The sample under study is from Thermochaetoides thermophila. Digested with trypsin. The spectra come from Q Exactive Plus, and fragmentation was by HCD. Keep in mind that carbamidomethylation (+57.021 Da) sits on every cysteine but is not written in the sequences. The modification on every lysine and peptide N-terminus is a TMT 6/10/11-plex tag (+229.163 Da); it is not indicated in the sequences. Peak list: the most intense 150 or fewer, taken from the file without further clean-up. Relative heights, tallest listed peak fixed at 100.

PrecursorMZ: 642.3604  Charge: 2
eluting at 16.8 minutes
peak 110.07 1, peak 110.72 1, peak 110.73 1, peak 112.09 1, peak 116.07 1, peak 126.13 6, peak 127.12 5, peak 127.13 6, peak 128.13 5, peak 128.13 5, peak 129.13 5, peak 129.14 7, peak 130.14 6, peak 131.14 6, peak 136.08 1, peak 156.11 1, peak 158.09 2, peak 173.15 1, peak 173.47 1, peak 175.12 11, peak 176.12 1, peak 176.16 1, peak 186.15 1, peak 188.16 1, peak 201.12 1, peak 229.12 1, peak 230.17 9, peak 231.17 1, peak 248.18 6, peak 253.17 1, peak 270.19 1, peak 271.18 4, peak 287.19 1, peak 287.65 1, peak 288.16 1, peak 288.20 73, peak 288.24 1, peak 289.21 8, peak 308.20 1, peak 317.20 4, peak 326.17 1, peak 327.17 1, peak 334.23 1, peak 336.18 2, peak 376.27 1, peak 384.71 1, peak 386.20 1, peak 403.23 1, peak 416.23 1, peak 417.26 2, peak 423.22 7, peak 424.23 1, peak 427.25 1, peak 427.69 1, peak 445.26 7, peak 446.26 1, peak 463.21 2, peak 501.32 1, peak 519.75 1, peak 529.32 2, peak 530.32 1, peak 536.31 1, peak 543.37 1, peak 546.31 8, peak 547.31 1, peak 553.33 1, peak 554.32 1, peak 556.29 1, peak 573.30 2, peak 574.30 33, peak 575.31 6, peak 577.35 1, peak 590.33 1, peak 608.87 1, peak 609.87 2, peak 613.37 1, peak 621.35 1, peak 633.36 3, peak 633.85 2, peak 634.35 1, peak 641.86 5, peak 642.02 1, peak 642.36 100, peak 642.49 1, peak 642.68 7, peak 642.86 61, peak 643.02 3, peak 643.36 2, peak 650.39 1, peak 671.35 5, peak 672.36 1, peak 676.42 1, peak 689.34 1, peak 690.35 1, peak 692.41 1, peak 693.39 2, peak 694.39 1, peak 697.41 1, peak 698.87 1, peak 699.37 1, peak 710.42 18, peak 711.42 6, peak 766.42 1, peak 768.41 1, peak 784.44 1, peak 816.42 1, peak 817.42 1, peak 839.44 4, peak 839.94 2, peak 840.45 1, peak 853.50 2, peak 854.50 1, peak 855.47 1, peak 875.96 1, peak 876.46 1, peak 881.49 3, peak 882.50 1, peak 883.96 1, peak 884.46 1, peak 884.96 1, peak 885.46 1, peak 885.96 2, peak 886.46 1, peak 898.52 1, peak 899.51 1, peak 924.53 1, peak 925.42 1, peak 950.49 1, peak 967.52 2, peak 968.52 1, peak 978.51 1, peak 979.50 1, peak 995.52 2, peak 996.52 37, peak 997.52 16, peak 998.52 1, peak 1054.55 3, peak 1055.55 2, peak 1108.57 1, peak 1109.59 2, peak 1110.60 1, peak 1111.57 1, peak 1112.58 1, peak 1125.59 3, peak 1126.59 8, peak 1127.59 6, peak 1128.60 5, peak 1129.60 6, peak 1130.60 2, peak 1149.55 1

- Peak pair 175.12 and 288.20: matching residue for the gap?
  It works out to 113.08, which fits leucine or isoleucine (L/I) (residue mass 113.08).

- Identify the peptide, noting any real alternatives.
  SQEPPLDLR
Match confidence: 99%

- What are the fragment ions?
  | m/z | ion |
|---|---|
| 112.09 | imm(R-NH3) |
| 126.13 | reporter ion |
| 127.12 | reporter ion |
| 127.13 | reporter ion |
| 128.13 | reporter ion |
| 128.13 | reporter ion |
| 129.13 | reporter ion |
| 129.14 | reporter ion |
| 130.14 | reporter ion |
| 131.14 | reporter ion |
| 158.09 | y1-NH3 |
| 175.12 | y1 |
| 176.12 | y1 13C |
| 201.12 | int LD-CO |
| 229.12 | int LD |
| 230.17 | whole tag |
| 231.17 | whole tag 13C |
| 270.19 | y2-H2O |
| 271.18 | y2-NH3 |
| 288.20 | y2 |
| 289.21 | y2 13C |
| 308.20 | int PPL |
| 317.20 | b1 |
| 326.17 | int PLD |
| 327.17 | int PLD 13C |
| 386.20 | y3-NH3 |
| 403.23 | y3 |
| 417.26 | a2 |
| 423.22 | int PPLD |
| 424.23 | int PPLD 13C |
| 427.25 | b2-H2O |
| 445.26 | b2 |
| 446.26 | b2 13C |
| 536.31 | int PPLDL |
| 546.31 | a3 |
| 547.31 | a3 13C |
| 556.29 | b3-H2O |
| 574.30 | b3 |
| 575.31 | b3 13C |
| 613.37 | y5 |
| 633.36 | parent-H2O 2+ |
| 633.85 | parent-H2O 2+ 13C |
| 634.35 | parent-H2O 2+ 13C2 |
| 642.36 | parent 2+ |
| 642.86 | parent 2+ 13C |
| 643.36 | a4 |
| 671.35 | b4 |
| 672.36 | b4 13C |
| 692.41 | y6-H2O |
| 693.39 | y6-NH3 |
| 694.39 | y6-NH3 13C |
| 710.42 | y6 |
| 711.42 | y6 13C |
| 768.41 | b5 |
| 853.50 | a6 |
| 854.50 | a6 13C |
| 881.49 | b6 |
| 882.50 | b6 13C |
| 950.49 | y8-NH3 |
| 967.52 | y8 |
| 968.52 | a7 |
| 978.51 | b7-H2O |
| 996.52 | b7 |
| 997.52 | b7 13C |
| 998.52 | b7 13C2 |
| 1109.59 | b8 |
| 1110.60 | b8 13C |

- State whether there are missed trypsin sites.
  Zero missed sites.

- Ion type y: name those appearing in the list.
  y1, y2, y3, y5, y6 and y8.

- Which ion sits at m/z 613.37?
  That peak, m/z 613.37, is y5: the last 5 residues (PLDLR), charge 1+.

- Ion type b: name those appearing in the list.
  b1, b2, b3, b4, b5, b6, b7 and b8.